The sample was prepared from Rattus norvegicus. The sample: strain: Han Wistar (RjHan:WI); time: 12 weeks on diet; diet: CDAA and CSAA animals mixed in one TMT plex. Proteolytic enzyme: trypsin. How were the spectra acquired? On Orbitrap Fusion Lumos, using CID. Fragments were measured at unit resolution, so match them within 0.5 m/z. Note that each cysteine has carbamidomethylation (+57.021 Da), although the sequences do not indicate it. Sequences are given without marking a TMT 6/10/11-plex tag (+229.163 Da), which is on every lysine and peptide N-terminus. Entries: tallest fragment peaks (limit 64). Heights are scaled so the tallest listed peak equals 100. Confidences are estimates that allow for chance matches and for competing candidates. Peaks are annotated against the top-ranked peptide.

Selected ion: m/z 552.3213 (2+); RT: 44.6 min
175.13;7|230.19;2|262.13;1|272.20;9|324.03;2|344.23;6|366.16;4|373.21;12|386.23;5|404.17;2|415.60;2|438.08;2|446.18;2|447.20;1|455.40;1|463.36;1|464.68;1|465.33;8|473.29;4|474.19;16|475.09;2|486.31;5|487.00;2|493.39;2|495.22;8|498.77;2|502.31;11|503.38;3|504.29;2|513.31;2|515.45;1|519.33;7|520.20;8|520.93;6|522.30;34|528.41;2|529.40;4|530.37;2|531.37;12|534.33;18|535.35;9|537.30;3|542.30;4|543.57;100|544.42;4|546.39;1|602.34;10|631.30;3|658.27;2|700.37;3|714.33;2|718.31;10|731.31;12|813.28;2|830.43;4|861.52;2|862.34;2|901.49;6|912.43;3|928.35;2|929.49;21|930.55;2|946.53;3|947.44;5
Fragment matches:
  175.13 y1 +R
  373.21 y3 +VV
  502.31 y4 +E
  631.30 y5 +E
  718.31 y6 +S
  386.23 b1 +R
  473.29 b2 +S
  602.34 b3 +E
  731.31 b4 +E
  830.43 b5 +V
  929.49 b6 +V
  465.33 b6 2+
  700.37 y6-H2O
  912.43 b6-NH3
  901.49 a6
  543.57 p-H2O 2+
  503.38 y4 13C
  930.55 b6 13C
Best hit: RSEEVVR
Estimated confidence: 99%
PTMs: only the fixed ones | Formula: C43[13C]4H83N14[15N]O15 | Intensity explained: 51% | Neutral mass: 1102.628 Da | Order taken from the database: none